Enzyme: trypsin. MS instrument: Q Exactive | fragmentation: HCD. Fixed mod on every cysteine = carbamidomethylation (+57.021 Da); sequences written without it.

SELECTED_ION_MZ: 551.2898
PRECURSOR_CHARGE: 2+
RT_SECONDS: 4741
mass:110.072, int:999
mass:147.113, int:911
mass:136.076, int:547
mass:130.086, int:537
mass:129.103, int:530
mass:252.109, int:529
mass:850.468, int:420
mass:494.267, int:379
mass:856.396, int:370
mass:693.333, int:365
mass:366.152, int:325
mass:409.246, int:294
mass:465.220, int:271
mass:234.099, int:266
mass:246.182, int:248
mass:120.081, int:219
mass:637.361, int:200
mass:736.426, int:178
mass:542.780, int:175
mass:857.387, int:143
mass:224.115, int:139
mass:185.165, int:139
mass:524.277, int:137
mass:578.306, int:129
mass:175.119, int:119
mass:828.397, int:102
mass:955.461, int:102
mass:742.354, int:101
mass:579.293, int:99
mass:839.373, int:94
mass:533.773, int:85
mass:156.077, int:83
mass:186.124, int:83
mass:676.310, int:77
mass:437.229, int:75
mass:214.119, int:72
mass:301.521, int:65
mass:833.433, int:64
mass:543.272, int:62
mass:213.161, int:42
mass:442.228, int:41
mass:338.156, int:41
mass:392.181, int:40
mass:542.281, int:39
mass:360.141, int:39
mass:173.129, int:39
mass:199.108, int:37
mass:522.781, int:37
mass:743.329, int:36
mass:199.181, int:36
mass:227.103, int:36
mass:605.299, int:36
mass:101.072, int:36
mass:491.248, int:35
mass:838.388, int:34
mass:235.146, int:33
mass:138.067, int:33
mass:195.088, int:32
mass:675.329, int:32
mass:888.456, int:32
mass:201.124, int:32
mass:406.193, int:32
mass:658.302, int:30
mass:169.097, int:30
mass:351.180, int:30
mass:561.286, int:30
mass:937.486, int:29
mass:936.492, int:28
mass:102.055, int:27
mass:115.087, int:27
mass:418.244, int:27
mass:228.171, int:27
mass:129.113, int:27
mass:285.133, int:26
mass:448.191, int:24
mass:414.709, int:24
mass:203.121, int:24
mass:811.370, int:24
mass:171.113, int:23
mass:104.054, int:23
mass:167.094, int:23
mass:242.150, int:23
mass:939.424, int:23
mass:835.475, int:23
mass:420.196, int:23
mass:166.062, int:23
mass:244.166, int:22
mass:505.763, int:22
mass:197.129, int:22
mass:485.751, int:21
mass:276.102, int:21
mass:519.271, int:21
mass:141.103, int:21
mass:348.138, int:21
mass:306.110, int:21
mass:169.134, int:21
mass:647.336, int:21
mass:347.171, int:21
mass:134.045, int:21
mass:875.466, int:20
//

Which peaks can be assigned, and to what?
y1 +K (147.113), y2 +V (246.182), y3 +Y (409.246), y4 +D (524.277), y5 +L (637.361), y6 +V (736.426), y7 +N (850.468), y8(2+) +H (494.267), y9(2+) +G (522.781), b3 +GGH (252.109), b4 +N (366.152), b5 +V (465.220), b6 +L (578.306), b7 +D (693.333), b7(2+) (347.171), b8 +Y (856.396), b9 +V (955.461), y1-18 (129.103), y1-17 (130.086), y2-18 (228.171), y7-17 (833.433), y8-17(2+) (485.751), b3-18 (234.099), b4-18 (348.138), b5-17 (448.191), b7-18 (675.329), b7-17 (676.310), b8-18 (838.388), b8-17 (839.373), a3 (224.115), a4 (338.156), a5 (437.229), a8 (828.397), p-18(2+) (542.281), p-17(2+) (542.780), internal-GH-28 (167.094), internal-VL-28 (185.165), internal-NV-28 (186.124), internal-GH (195.088), internal-VL (213.161), internal-NV (214.119), internal-HNV (351.180), internal-LDY (392.181), internal-NVLD (442.228), internal-VLDY (491.248), H immonium (110.072), Y immonium (136.076)

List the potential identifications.
GGHNVLDYVK
Est. probability: 0.99